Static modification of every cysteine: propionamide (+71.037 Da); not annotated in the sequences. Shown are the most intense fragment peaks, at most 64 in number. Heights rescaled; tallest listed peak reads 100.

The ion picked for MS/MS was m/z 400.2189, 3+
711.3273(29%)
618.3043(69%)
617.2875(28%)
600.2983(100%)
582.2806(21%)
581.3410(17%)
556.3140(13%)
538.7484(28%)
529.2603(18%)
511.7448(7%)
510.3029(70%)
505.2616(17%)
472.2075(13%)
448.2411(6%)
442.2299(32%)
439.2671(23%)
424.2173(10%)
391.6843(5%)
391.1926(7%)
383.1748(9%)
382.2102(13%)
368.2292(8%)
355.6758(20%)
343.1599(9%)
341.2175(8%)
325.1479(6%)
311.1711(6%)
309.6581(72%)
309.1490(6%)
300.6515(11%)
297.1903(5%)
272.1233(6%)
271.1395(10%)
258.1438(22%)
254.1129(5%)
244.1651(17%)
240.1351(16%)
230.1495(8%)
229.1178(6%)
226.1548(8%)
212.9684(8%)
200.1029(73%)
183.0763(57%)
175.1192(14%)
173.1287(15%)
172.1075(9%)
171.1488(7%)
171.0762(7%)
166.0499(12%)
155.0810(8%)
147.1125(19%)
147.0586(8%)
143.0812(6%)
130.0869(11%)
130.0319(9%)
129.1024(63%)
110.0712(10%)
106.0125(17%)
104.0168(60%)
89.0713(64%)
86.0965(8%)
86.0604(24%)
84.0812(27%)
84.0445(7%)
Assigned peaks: 147.1125 [y1 +K], 448.2411 [y4 +TAE], 505.2616 [y5 +G], 618.3043 [y6 +P(+15.99)], 309.6581 [y6++], 226.1548 [b2 +KP], 297.1903 [b3 +A], 368.2292 [b4 +A], 439.2671 [b5 +A], 510.3029 [b6 +A], 581.3410 [b7 +A], 129.1024 [y1-H2O], 130.0869 [y1-NH3], 258.1438 [y2-H2O], 600.2983 [y6-H2O], 300.6515 [y6-H2O++], 240.1351 [int(PAA)], 254.1129 [int(P(+15.99)GT-H2O)], 272.1233 [int(P(+15.99)GT)], 311.1711 [int(PAAA)], 343.1599 [int(AP(+15.99)GT)], 382.2102 [int(PAAAA)], 84.0445 [imm(E-H2O)], 84.0812 [imm(K-NH3)]
Sequence: KPAAAAAP(+15.99)GTAEK
How sure: 0.90
Alternatives: nothing close
Modifications: oxidation on P8
Formula: C51H87N15O18
Theoretical neutral mass: 1197.6354 Da
Share of listed intensity explained: 46%
Cleavages seen: 9 of 12
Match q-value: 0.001
Protein match: Serpin H1 (SERPINH1, Q2KJH6)
Protein positions: 23-35
Measured neutral mass: 1197.635 Da
Residues whose order the peaks leave open: K1-P2, T10-E12

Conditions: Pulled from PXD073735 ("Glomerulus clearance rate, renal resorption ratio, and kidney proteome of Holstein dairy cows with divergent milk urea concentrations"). Sample: Bos taurus. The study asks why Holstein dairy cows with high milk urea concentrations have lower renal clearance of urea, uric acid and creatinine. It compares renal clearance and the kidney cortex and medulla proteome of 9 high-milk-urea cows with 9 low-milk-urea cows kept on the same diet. The sample: strain: German Holstein; material: kidney cortex and medulla; medium: total mixed ration, 15% crude protein. The protease here was trypsin. Spectrometer: Q Exactive HF.